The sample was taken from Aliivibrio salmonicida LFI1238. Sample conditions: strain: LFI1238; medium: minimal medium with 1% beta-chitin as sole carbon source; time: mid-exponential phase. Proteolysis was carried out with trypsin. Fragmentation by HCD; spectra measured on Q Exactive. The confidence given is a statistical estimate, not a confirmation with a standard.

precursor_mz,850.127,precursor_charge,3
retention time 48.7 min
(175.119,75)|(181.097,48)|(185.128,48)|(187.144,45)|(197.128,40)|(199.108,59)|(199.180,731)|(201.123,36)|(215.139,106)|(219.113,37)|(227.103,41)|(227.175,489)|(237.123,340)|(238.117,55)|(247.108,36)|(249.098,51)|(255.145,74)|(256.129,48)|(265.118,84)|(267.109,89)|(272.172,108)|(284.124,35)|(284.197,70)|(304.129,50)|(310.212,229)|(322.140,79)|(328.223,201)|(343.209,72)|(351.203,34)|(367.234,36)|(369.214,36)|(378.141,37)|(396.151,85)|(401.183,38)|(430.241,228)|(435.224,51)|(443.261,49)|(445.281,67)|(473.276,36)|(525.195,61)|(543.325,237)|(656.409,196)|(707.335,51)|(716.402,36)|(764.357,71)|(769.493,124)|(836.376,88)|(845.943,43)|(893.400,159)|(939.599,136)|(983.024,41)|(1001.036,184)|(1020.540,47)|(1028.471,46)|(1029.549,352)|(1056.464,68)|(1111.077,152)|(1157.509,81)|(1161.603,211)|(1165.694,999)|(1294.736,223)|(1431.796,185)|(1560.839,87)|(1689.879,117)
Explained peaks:
| m/z | ion |
|---|---|
| 175.119 | y1 |
| 181.097 | int(PT-H2O) |
| 187.144 | int(LT-CO) |
| 197.128 | int(LT-H2O) |
| 199.108 | int(PT) |
| 199.180 | a2 |
| 201.123 | int(LS) |
| 215.139 | int(LT) |
| 227.103 | int(EP) |
| 227.175 | b2 |
| 237.123 | int(TY-CO) |
| 238.117 | int(GPT-H2O) |
| 247.108 | int(TY-H2O) |
| 249.098 | int(EH-H2O) |
| 255.145 | y2-NH3 |
| 256.129 | int(GPT) |
| 265.118 | int(TY) |
| 267.109 | int(EH) |
| 272.172 | y2 |
| 284.124 | int(PEG) |
| 284.197 | int(GLL) |
| 304.129 | int(TYG-H2O) |
| 310.212 | b3-H2O |
| 322.140 | int(TYG) |
| 328.223 | b3 |
| 343.209 | y3 |
| 369.214 | int(GPTI) |
| 378.141 | int(EEH-H2O) |
| 396.151 | int(EEH) |
| 430.241 | y4 |
| 435.224 | int(LTYG) |
| 473.276 | b4-H2O |
| 525.195 | int(EEHE) |
| 543.325 | y5 |
| 656.409 | y6 |
| 707.335 | int(PTIEEH) |
| 716.402 | y13(2+) |
| 769.493 | y7 |
| 939.599 | y9 |
| 1001.036 | y18(2+) |
| 1020.540 | y19-H2O(2+) |
| 1029.549 | y19(2+) |
| 1111.077 | y20(2+) |
| 1161.603 | y21(2+) |
| 1165.694 | y11 |
| 1294.736 | y12 |
| 1431.796 | y13 |
| 1560.839 | y14 |
| 1689.879 | y15 |
Interpretation: LLTYGPTIEEHEPEGLLLLSAPR (0.99)
Elemental formula: C116H186N28O36
Theoretical neutral mass: 2547.3585 Da
Bond coverage: 17 of 22
Protein match: Phosphoribosylformylglycinamidine synthase (purL, B6EH08)
Protein's organism: Aliivibrio salmonicida
Stretches of unproven order: P6-I8, P13-E14, G15-L16